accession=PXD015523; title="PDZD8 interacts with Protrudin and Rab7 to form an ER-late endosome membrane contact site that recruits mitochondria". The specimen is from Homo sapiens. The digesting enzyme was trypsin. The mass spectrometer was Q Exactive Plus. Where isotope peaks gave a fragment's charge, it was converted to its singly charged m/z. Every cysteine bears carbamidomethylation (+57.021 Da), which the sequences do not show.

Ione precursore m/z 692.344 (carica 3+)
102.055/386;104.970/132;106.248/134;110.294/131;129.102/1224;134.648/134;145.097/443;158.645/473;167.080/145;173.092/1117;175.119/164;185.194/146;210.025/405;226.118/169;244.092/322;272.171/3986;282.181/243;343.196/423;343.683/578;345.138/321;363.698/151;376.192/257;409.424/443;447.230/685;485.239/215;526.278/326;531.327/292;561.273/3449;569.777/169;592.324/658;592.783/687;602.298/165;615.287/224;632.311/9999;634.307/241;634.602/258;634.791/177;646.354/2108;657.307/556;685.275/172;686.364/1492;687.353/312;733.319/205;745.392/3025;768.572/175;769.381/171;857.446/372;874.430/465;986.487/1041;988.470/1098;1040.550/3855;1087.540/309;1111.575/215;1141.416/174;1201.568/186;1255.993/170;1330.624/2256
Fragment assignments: 632.31: y6 | 561.27: y5 | 745.39: y7 | 1330.62: b11 | 646.35: b5 | 988.47: y9 | 986.49: b8 | 592.78: b10-NH3^2 | 447.23: y4 | 657.31: b11-NH3^2 | 874.43: y8 | 102.06: imm(E) | 857.45: b7 | 244.09: int. NE | 345.14: int. NET | 1087.54: b9 | 531.33: b4 | 376.19: y3 | 615.29: y6-NH3 | 485.24: b8-NH3^2 | 1201.57: b10 | 685.28: int. PNETNE | 175.12: y1 | 363.70: b6-NH3^2
Putative IDs:
1) KVW(kyn)LDPNETNEIANANSR, highly likely
Elemental formula: C87H139N27O32; Calculated monoisotopic mass: 2074.0079 Da; Bonds covered: 12 of 17; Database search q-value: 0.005; From protein: Large ribosomal subunit protein eL19 (RPL19, P84098); Taxon: Homo sapiens